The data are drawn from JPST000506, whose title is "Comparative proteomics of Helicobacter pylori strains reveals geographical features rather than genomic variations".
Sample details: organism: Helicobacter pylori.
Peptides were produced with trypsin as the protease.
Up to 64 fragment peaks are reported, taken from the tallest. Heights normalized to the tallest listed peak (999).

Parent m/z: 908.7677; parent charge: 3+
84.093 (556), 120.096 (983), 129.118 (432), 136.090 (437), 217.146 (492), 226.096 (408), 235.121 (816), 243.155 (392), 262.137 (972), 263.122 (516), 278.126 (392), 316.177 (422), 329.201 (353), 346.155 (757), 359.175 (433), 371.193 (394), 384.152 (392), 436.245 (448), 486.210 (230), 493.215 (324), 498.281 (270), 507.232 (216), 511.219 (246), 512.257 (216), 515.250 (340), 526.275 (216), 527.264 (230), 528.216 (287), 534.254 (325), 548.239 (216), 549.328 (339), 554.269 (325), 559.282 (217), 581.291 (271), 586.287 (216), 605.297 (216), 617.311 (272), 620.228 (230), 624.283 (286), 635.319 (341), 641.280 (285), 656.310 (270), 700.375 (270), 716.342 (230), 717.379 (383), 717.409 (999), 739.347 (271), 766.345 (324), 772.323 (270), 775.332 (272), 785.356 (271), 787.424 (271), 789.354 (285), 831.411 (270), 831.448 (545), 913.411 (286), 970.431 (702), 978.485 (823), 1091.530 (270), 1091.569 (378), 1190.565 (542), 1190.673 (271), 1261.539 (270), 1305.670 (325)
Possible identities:
  KGSQSFMFGYGAGTDVLFNPAIFNR - secure
Chemical formula: C125H182N32O35S
Monoisotopic mass: 2723.3166 Da
Precursor error: -13.0 ppm
Matched intensity: 32%
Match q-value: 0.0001
Measured neutral mass: 2723.281 Da
Stretches of unproven order: K1-F6, Y10-G11, G13-T14, P20-A21, F23-R25
Assigned peaks: 359.175 -> int(FNP), 436.245 -> y3, 549.328 -> y4, 617.311 -> b6-18, 635.319 -> b6, 700.375 -> y6-17, 717.409 -> y6, 766.345 -> b7, 787.424 -> y15-18^2, 831.448 -> y7, 913.411 -> b8, 970.431 -> b9, 978.485 -> y8, 1091.569 -> y9, 1190.565 -> b11, 1190.673 -> y10, 1261.539 -> b12, 1305.670 -> y11